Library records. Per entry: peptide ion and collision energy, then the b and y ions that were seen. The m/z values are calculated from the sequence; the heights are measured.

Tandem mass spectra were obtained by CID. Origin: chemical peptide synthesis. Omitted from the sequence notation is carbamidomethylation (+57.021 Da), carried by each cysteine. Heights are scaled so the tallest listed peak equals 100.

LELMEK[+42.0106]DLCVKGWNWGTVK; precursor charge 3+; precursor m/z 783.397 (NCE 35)
m=243.134;h=7 "b2"
m=356.218;h=6 "b3"
m=487.258;h=2 "b4"
m=538.288;h=8 "y9^2+"
m=587.778;h=3 "b9^2+"
m=590.330;h=2 "y5"
m=616.301;h=3 "b5"
m=667.837;h=13 "y11^2+"
m=704.373;h=3 "y6"
m=724.379;h=8 "y12^2+"
m=866.946;h=27 "y14^2+"
m=890.452;h=2 "y7"
m=901.434;h=3 "b7"
m=931.467;h=57 "y15^2+"
m=947.473;h=9 "y8"
m=972.971;h=1 "b15^2+"
m=996.987;h=66 "y16^2+"
m=1014.518;h=3 "b8"
m=1053.529;h=100 "y17^2+"
m=1075.568;h=2 "y9"
m=1118.050;h=8 "y18^2+"
m=1174.548;h=2 "b9"
m=1273.617;h=3 "b10"

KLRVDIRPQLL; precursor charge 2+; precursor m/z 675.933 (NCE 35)
m=398.287;h=3 "b3"
m=441.288;h=2 "b7^2+"
m=470.297;h=5 "y4"
m=489.814;h=1 "b8^2+"
m=497.356;h=1 "b4"
m=553.843;h=4 "b9^2+"
m=555.343;h=3 "y9^2+"
m=610.385;h=11 "b10^2+"
m=611.885;h=4 "y10^2+"
m=612.383;h=88 "b5"
m=626.398;h=5 "y5"
m=725.467;h=2 "b6"
m=739.482;h=100 "y6"
m=854.509;h=3 "y7"
m=881.568;h=4 "b7"
m=953.578;h=5 "y8"

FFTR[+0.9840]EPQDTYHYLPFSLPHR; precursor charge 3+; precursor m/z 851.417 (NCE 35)
m=277.142;h=1 "b4^2+"
m=295.144;h=4 "b2"
m=396.192;h=3 "b3"
m=409.231;h=5 "y3"
m=427.238;h=6 "y7^2+"
m=511.733;h=1 "b8^2+"
m=522.315;h=2 "y4"
m=553.277;h=2 "b4"
m=565.311;h=1 "y9^2+"
m=609.347;h=3 "y5"
m=633.841;h=3 "y10^2+"
m=682.320;h=7 "b5"
m=712.318;h=1 "b11^2+"
m=715.372;h=2 "y11^2+"
m=756.415;h=3 "y6"
m=765.896;h=10 "y12^2+"
m=793.849;h=5 "b12^2+"
m=823.410;h=9 "y13^2+"
m=853.468;h=3 "y7"
m=887.439;h=1 "y14^2+"
m=907.431;h=1 "b7"
m=935.965;h=100 "y15^2+"
m=966.552;h=5 "y8"
m=972.452;h=2 "b15^2+"
m=1000.487;h=53 "y16^2+"
m=1015.968;h=1 "b16^2+"
m=1022.458;h=2 "b8"
m=1072.510;h=1 "b17^2+"
m=1079.029;h=14 "y17^2+"
m=1121.036;h=19 "b18^2+"
m=1123.505;h=1 "b9"
m=1129.615;h=35 "y9"
m=1189.566;h=5 "b19^2+"
m=1203.087;h=2 "y19^2+"
m=1266.674;h=1 "y10"

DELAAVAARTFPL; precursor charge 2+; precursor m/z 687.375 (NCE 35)
m=229.155;h=34 "y2"
m=245.077;h=1 "b2"
m=358.161;h=2 "b3"
m=376.223;h=6 "y3"
m=429.198;h=2 "b4"
m=477.271;h=3 "y4"
m=500.235;h=6 "b5"
m=565.340;h=2 "y11^2+"
m=573.301;h=6 "b11^2+"
m=599.304;h=10 "b6"
m=621.828;h=28 "b12^2+"
m=633.372;h=9 "y5"
m=670.341;h=8 "b7"
m=704.409;h=9 "y6"
m=741.378;h=6 "b8"
m=775.446;h=12 "y7"
m=874.515;h=5 "y8"
m=897.479;h=10 "b9"
m=945.552;h=4 "y9"
m=998.527;h=15 "b10"
m=1016.589;h=2 "y10"
m=1145.595;h=100 "b11"

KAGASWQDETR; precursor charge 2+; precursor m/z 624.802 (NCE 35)
m=200.139;h=4 "b2"
m=257.161;h=1 "b3"
m=276.167;h=70 "y2"
m=328.198;h=8 "b4"
m=405.209;h=55 "y3"
m=415.230;h=6 "b5"
m=417.691;h=1 "y6^2+"
m=461.207;h=1 "y7^2+"
m=496.725;h=3 "y8^2+"
m=520.236;h=21 "y4"
m=525.236;h=1 "y9^2+"
m=537.746;h=2 "b10^2+"
m=560.755;h=10 "y10^2+"
m=601.309;h=12 "b6"
m=648.295;h=29 "y5"
m=729.368;h=7 "b7"
m=834.374;h=42 "y6"
m=844.395;h=62 "b8"
m=921.406;h=64 "y7"
m=973.437;h=64 "b9"
m=992.443;h=13 "y8"
m=1049.465;h=90 "y9"
m=1074.485;h=7 "b10"
m=1120.502;h=100 "y10"

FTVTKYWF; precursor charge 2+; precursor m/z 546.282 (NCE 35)
m=166.086;h=11 "y1"
m=249.123;h=36 "b2"
m=348.192;h=2 "b3"
m=352.166;h=7 "y2"
m=422.224;h=11 "y6^2+"
m=449.239;h=15 "b4"
m=463.742;h=12 "b7^2+"
m=472.747;h=2 "y7^2+"
m=515.229;h=9 "y3"
m=577.334;h=5 "b5"
m=643.324;h=12 "y4"
m=740.398;h=11 "b6"
m=744.372;h=51 "y5"
m=843.440;h=100 "y6"
m=926.477;h=43 "b7"
m=944.488;h=8 "y7"